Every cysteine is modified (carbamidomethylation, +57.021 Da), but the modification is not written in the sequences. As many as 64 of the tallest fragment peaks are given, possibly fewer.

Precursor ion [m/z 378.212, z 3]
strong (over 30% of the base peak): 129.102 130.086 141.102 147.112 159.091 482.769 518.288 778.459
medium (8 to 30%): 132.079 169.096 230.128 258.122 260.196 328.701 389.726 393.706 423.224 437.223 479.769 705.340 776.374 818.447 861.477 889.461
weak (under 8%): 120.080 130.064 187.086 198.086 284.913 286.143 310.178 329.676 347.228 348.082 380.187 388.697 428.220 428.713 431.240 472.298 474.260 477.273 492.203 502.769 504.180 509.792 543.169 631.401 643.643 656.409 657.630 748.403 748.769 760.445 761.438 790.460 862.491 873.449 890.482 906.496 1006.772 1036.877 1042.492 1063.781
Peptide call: PAWFRQSLK
How sure: very high, 99%
Mods: none | Formula: C54H81N15O12 | Share of listed intensity explained: 69% | Backbone bonds with an ion: 7 of 8 | Protein: Pro-interleukin-16 (IL16, Q14005) | Residues: 789-797 | Organism: Homo sapiens | Observed mass: 1131.614 Da | Order not fixed by the main ion series: F4-R5
Assigned peaks: Imm-F = 120.080; y1-H2O = 129.102; y1-NH3 = 130.086; a2 = 141.102; y1 = 147.112; Imm-W = 159.091; b2 = 169.096; internal-AW-CO = 230.128; internal-AW = 258.122; y2 = 260.196; b5²⁺ = 329.676; y3 = 347.228; y6²⁺ = 389.726; b6²⁺ = 393.706; b7-H2O²⁺ = 428.220; b7-NH3²⁺ = 428.713; b7²⁺ = 437.223; y7-NH3²⁺ = 474.260; y7²⁺ = 482.769; y8²⁺ = 518.288; y6-H2O = 760.445; y6-NH3 = 761.438; y6 = 778.459; b7 = 873.449

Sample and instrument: Sample from Homo sapiens. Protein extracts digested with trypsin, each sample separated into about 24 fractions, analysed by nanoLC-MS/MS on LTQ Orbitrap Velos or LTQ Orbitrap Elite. Enzyme: trypsin. Precursor fragmentation: HCD.